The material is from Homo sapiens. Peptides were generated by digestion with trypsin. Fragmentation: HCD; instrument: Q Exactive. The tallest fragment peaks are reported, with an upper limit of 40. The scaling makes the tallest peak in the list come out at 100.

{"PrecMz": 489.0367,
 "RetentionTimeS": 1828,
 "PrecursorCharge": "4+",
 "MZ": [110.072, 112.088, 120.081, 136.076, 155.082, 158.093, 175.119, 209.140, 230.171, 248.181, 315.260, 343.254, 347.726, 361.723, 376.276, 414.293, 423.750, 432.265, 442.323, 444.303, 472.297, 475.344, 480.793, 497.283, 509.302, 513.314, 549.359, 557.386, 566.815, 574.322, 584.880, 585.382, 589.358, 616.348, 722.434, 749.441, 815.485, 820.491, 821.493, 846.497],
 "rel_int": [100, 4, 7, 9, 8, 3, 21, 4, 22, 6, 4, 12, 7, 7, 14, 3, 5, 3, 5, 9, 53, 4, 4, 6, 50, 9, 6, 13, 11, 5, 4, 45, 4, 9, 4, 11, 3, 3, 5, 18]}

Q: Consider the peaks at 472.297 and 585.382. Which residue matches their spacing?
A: Gap: 113.085 | Match: leucine or isoleucine (L/I) | Residue mass: 113.084

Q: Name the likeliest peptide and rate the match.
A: (+229.16)-LELHVDGPPPRPQLR [secure, 99%]

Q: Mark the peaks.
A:
110.072 Imm-H
112.088 Imm-R-NH3
155.082 int GP
158.093 y1-NH3
175.119 y1
230.171 whole tag
315.260 a1
343.254 b1
361.723 b4^2
423.750 y7-NH3^2
432.265 y7^2
444.303 a2
472.297 b2
480.793 y8^2
497.283 b7^2
509.302 y9^2
513.314 y4
557.386 a3
566.815 y10^2
585.382 b3
616.348 y11^2
722.434 b4
749.441 y6-NH3
846.497 y7-NH3